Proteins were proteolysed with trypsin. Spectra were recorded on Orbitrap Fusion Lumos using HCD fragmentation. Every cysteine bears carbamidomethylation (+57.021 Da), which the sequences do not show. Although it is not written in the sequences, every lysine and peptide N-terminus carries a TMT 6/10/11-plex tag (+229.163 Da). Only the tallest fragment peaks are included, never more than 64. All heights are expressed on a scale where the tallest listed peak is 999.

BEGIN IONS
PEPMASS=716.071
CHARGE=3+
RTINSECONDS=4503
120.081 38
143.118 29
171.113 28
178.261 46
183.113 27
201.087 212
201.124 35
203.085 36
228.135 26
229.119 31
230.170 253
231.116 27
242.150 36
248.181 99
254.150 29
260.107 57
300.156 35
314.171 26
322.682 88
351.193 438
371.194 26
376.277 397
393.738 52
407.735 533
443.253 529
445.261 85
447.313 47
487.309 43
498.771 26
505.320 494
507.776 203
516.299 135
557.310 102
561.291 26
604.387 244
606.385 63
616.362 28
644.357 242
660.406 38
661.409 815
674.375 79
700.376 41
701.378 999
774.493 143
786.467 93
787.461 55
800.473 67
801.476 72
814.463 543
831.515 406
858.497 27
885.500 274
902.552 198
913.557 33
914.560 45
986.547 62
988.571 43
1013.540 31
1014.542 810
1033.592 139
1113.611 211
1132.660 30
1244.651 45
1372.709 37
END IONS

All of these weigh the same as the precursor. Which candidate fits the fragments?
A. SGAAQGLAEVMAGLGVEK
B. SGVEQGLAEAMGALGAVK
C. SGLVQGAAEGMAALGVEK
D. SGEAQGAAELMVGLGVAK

A
b and y ions matched to peaks: 19 for A, 1 for B, 7 for C and 2 for D.

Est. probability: 99%
Peaks accounted for: b6 (701.378); y4 (661.409); b9 (1014.542); b7 (814.463); y2 (505.320); y6 (831.515); y1 (376.277); b8 (885.500); tag ion (230.170); y3 (604.387); b5 (644.357); int AE (201.087); b10 (1113.611); y7 (902.552); y5 (774.493); y8 (1033.592); b4 (516.299); a7 (786.467); b3 (445.261); a9 (986.547); int MAG (260.107); b11 (1244.651); y2-H2O (487.309); b13 (1372.709); int MA (203.085); int GLA (242.150); int AEV (300.156); int EV-CO (201.124); int EV (229.119); y9 (1132.660); int GL-CO (143.118); int GL (171.113); a5 (616.362); int VM (231.116); int GLAE (371.194); int LAE (314.171); int GLG (228.135)